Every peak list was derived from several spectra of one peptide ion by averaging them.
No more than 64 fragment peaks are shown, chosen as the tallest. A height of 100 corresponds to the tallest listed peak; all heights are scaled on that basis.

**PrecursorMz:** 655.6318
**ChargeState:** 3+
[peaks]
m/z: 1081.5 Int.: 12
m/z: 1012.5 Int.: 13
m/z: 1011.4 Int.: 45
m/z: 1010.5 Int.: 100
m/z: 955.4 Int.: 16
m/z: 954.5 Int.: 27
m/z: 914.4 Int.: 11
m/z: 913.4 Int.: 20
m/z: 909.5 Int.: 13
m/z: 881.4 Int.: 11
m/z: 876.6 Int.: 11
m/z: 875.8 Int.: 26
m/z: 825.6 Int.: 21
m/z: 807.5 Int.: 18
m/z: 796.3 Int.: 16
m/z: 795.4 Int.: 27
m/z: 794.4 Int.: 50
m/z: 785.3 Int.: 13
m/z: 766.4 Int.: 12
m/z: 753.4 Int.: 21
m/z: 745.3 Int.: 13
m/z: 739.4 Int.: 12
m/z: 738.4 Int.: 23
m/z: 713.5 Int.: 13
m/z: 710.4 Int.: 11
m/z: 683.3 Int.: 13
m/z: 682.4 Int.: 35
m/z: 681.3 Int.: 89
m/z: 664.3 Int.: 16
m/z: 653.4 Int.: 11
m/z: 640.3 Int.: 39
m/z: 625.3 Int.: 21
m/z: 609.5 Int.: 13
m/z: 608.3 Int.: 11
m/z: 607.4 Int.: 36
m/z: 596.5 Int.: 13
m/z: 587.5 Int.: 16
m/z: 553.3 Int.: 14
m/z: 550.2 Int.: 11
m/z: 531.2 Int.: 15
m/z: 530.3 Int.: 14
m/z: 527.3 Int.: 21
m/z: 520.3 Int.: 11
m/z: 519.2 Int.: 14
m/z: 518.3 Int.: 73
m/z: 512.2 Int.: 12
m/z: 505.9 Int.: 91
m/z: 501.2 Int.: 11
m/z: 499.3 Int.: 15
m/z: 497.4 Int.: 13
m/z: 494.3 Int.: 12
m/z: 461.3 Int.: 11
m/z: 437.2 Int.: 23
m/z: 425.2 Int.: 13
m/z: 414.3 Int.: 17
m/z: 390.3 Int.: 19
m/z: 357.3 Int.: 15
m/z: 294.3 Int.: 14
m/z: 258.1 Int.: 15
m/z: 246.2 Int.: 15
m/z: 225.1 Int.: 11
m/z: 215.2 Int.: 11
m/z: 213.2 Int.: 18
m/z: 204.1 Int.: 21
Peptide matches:
1. GNPDSGGIWAPC[+57.0215]LSYADGK: confident
Elemental formula: C85H125N23O29S; Theoretical neutral mass: 1963.8734 Da; Protein match: Putative beta-xylosidase (yagH, P77713); Residues: 65-83; Organism: Escherichia coli; Order taken from the database: N2-W9, A16-D17, G18-K19
What each peak is:
y2	204.1
y4	390.3
y5	553.3
y6	640.3
y7	753.4
y8	913.4
y9	1010.5
y9^2+	505.9
y10	1081.5
y18^2+	954.5
b17^2+	881.4
b8-NH3	681.3
b8-NH3 iso1	682.4
y8 iso1	914.4
y9 iso1	1011.4

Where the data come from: Origin (species): Escherichia coli. The experiment used HCD for fragmentation. Low-resolution MS/MS; allow 0.5 m/z on fragment masses.